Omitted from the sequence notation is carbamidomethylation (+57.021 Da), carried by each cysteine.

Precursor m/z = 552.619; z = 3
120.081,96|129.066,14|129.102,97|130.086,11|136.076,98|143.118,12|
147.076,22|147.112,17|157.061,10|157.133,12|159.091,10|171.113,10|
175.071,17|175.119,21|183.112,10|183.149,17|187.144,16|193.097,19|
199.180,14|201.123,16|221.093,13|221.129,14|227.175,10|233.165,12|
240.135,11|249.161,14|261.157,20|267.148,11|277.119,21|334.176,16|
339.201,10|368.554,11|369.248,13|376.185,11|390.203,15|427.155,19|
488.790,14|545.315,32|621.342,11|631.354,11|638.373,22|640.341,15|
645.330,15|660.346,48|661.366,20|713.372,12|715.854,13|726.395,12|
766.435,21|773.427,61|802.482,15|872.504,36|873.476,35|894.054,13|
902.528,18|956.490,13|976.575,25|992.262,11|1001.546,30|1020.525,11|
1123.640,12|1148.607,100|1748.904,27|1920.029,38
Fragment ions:
- y1, 147.112
- y4, 545.315
- y5, 660.346
- y6, 773.427
- y7, 872.504
- y8, 1001.546
- y9, 1148.607
- y10²⁺, 631.354
- b2, 175.071
- y1-H2O, 129.102
- y1-NH3, 130.086
- b2-H2O, 157.061
- a2, 147.076
- internal-GY-CO, 193.097
- internal-GY, 221.093
- internal-FE, 277.119
- internal-GYI, 334.176
- internal-FEV, 376.185
- internal-IFE, 390.203
- immonium F, 120.081
- immonium Y, 136.076
Ranking:
* SSGYIFEVIDQNRK (prob. 0.99)
PTMs: none
Formula: C73H114N20O24
Calculated monoisotopic mass: 1654.8315 Da
Matched intensity: 54%
Bond coverage: 9 of 13
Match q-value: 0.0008
Stretches of unproven order: G3-Y4, Q11-R13
Probably mixed in: STQTIFPLQNVHIR [z=3] - y1 175.119, y5 638.373, y6 766.435, y8 976.575, y9 1123.640

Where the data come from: Organism of origin: Candida albicans. Recorded for this sample: strain: T0; genotype: wild type; material: cells; medium: YPD; time: exponential phase (OD 1.0-1.5). Proteolytic enzyme: trypsin. The measurements were made on Q Exactive.